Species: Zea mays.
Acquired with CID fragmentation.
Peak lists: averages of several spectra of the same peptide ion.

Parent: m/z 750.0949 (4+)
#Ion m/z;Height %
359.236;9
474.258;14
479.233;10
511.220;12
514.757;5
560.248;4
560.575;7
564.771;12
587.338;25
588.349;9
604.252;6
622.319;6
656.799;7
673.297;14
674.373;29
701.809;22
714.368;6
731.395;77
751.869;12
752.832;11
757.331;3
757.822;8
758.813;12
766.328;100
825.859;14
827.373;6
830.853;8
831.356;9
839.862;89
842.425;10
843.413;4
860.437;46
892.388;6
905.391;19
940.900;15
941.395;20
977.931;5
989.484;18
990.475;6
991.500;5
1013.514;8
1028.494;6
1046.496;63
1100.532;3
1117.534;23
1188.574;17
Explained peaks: 359.236 [y3]; 474.258 [y4]; 479.233 [b5]; 511.220 [b16+++]; 560.248 [b17+++]; 560.575 [b17+++ isotope]; 564.771 [b12++]; 587.338 [y5]; 588.349 [y5 isotope]; 673.297 [b14++]; 674.373 [y6]; 701.809 [b15++]; 714.368 [y7-NH3]; 731.395 [y7]; 757.331 [b16-H2O++]; 757.822 [b16-NH3++]; 766.328 [b16++]; 830.853 [b17-H2O++]; 831.356 [b17-NH3++]; 839.862 [b17++]; 842.425 [y8-H2O]; 843.413 [b9]; 860.437 [y8]; 892.388 [y27+++]; 905.391 [b18++]; 940.900 [b19++]; 941.395 [b19++ isotope]; 989.484 [y9]; 990.475 [y9 isotope]; 1013.514 [b11]; 1028.494 [y10-H2O]; 1046.496 [y10]; 1117.534 [y11]; 1188.574 [y12]
Candidate peptides:
  NHAVGIGGHAVDGC[+57.0215]GEFMAAGEEGSIDALR [99%]
Modifications: carbamidomethylation on C14
Elemental formula: C124H193N39O44S2
Intensity explained: 89%
Bond coverage: 19 of 29
Order not fixed by the main ion series: N1-A3, V4-G5, I6-H9, A10-V11, G13-C14, A28-R30